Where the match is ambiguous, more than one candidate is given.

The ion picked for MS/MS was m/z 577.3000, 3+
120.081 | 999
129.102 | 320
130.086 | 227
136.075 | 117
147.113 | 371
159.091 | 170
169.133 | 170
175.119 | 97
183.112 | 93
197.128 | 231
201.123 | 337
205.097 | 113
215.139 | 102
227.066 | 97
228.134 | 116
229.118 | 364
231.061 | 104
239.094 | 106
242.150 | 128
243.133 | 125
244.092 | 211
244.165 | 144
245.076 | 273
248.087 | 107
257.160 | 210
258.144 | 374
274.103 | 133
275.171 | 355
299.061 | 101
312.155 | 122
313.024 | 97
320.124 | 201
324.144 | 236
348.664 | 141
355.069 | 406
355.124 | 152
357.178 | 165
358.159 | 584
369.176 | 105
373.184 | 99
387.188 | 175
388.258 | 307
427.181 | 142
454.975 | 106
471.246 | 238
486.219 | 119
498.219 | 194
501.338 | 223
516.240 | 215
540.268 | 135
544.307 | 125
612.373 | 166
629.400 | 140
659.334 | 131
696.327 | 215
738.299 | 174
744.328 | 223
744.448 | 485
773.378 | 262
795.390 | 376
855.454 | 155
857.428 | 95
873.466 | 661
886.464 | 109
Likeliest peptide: IDELSADIEDQLIQK, 0.99
Molecular formula: C74H124N18O29
Share of listed intensity explained: 42%
Cleavages seen: 9 of 14
Neutral mass: 1728.878 Da
Stretches of unproven order: I1-D2, S5-I8, E9-D10
Ions assigned:
120.081 | 999 "none"
129.102 | 320 "y1-H2O"
130.086 | 227 "y1-NH3"
136.075 | 117 "none"
147.113 | 371 "y1"
159.091 | 170 "none"
169.133 | 170 "none"
175.119 | 97 "none"
183.112 | 93 "none"
197.128 | 231 "none"
201.123 | 337 "a2"
205.097 | 113 "none"
215.139 | 102 "none"
227.066 | 97 "none"
228.134 | 116 "none"
229.118 | 364 "b2"
231.061 | 104 "none"
239.094 | 106 "none"
242.150 | 128 "none"
243.133 | 125 "none"
244.092 | 211 "none"
244.165 | 144 "none"
245.076 | 273 "none"
248.087 | 107 "none"
257.160 | 210 "y2-H2O"
258.144 | 374 "y2-NH3"
274.103 | 133 "internal SAD"
275.171 | 355 "y2"
299.061 | 101 "none"
312.155 | 122 "none"
313.024 | 97 "none"
320.124 | 201 "none"
324.144 | 236 "none"
348.664 | 141 "none"
355.069 | 406 "none"
355.124 | 152 "none"
357.178 | 165 "internal DQL"
358.159 | 584 "b3"
369.176 | 105 "none"
373.184 | 99 "none"
387.188 | 175 "internal LSAD"
388.258 | 307 "y3"
427.181 | 142 "none"
454.975 | 106 "none"
471.246 | 238 "b4"
486.219 | 119 "internal IEDQ"
498.219 | 194 "none"
501.338 | 223 "y4"
516.240 | 215 "none"
540.268 | 135 "b5-H2O"
544.307 | 125 "none"
612.373 | 166 "y5-NH3"
629.400 | 140 "y5"
659.334 | 131 "none"
696.327 | 215 "none"
738.299 | 174 "none"
744.328 | 223 "none"
744.448 | 485 "none"
773.378 | 262 "none"
795.390 | 376 "none"
855.454 | 155 "y7-H2O"
857.428 | 95 "b8"
873.466 | 661 "y7"
886.464 | 109 "none"

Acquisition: Species sampled: Homo sapiens. The proteins had been digested by trypsin. Fragmented using HCD.